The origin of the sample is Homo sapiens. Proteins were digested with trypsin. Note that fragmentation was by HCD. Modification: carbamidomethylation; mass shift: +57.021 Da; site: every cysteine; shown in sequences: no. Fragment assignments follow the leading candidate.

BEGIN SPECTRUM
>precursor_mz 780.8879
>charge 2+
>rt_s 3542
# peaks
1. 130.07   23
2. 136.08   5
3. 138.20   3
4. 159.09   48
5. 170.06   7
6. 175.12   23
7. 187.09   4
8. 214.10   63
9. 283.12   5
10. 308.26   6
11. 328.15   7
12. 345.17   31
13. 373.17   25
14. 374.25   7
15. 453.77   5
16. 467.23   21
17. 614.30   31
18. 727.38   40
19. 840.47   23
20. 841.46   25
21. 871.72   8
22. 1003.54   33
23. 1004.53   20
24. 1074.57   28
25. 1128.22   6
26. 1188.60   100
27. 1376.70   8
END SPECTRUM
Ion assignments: 136.08: imm Y, 159.09: imm W, 175.12: y1, 345.17: a2, 373.17: b2, 374.25: internal-ILF, 467.23: y3, 614.30: y4, 727.38: y5, 840.47: y6, 1003.54: y7, 1074.57: y8, 1188.60: y9
ID: WWNAYILFYER, probability 0.99
Theoretical neutral mass: 1559.7561 Da | Precursor mass error: +3.3 ppm | Share of listed intensity explained: 69% | From protein: Ubiquitin carboxyl-terminal hydrolase 9X (USP9X, Q93008) | Position in protein: 1945-1955 | Protein's organism: Homo sapiens | Precursor neutral mass: 1559.761 Da | Order not fixed by the main ion series: Y9-E10